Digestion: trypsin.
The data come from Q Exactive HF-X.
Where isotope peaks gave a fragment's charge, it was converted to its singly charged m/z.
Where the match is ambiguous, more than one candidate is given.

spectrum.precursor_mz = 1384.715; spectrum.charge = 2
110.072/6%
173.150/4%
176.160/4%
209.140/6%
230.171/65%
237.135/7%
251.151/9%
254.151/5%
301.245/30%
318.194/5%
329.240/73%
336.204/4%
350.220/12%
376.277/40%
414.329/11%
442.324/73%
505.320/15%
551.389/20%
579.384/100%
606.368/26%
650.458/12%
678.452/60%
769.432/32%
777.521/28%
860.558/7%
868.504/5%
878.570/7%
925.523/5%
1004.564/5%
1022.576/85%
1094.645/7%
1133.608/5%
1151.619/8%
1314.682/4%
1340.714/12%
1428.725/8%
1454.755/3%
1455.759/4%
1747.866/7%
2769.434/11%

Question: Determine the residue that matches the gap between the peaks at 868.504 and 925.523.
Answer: Taking the difference yields 57.019, in agreement with glycine (G), residue mass 57.021.

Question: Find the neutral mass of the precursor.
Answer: Mass (neutral) 2767.415 Da, computed as (m/z − 1.00728) × 2.

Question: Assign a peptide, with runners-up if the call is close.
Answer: [TMT6plex]-VIHVVTSEMDNYEPGVYTEK[TMT6plex]
How sure: 99%

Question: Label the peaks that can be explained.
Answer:
immonium H	110.072
int HV-28	209.140
whole tag	230.171
int HV	237.135
int IH	251.151
int PGV	254.151
a1	301.245
b1	329.240
int HVV	336.204
int IHV	350.220
y1	376.277
a2	414.329
b2	442.324
y2	505.320
a3	551.389
b3	579.384
y3	606.368
a4	650.458
b4	678.452
y4	769.432
b5	777.521
b6-18	860.558
y5	868.504
b6	878.570
y6	925.523
y7-18	1004.564
y7	1022.576
b8	1094.645
y8-18	1133.608
y8	1151.619
y9	1314.682
b10	1340.714
y10	1428.725
b11	1454.755
b11 13C	1455.759

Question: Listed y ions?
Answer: y1, y2, y3, y4, y5, y6, y7, y8, y9 and y10.

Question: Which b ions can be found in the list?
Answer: b1, b2, b3, b4, b5, b6, b8, b10 and b11.

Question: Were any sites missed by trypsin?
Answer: None were missed.